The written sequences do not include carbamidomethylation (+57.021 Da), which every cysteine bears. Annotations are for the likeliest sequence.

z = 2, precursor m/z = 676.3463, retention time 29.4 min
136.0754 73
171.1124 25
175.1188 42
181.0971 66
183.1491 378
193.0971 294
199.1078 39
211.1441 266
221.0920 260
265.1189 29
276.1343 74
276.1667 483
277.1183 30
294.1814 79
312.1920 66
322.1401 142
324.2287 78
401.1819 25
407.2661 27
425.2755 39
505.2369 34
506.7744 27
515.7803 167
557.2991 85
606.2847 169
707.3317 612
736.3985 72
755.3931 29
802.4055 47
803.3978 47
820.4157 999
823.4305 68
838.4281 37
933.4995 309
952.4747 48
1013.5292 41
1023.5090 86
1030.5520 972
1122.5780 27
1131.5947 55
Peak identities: {"136.0754": "imm. Y", "171.1124": "int TP-CO", "175.1188": "y1", "181.0971": "int TP-H2O", "183.1491": "int PI-CO", "193.0971": "a2", "199.1078": "int TP", "211.1441": "int PI", "221.0920": "b2", "265.1189": "int YT", "276.1667": "y2", "294.1814": "int TPI-H2O", "312.1920": "int TPI", "322.1401": "b3", "324.2287": "int PIL", "401.1819": "b4-H2O", "425.2755": "int TPIL", "505.2369": "y4", "506.7744": "y9-H2O++", "515.7803": "y9++", "557.2991": "y10-H2O++", "606.2847": "y5", "707.3317": "y6", "802.4055": "y7-H2O", "820.4157": "y7", "933.4995": "y8", "1013.5292": "y9-NH3", "1030.5520": "y9", "1131.5947": "y10"}
Match: GYTPILTTNDTR 0.99
Molecular formula: C58H94N16O21; Theoretical neutral mass: 1350.6779 Da; Precursor error: +0.1 ppm; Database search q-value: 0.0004; Precursor neutral mass: 1350.678 Da; Termini: one end was not made by the enzyme; Residues whose order the peaks leave open: G1-Y2, N9-D10

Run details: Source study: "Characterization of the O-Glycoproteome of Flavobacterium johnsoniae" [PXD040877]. Sample origin: Flavobacterium johnsoniae UW101. Sample conditions: strain: UW101; extract: SDS-PAGE gel bands, trypsin digest. Proteolytic enzyme: trypsin. MS/MS acquired on Orbitrap Fusion Lumos.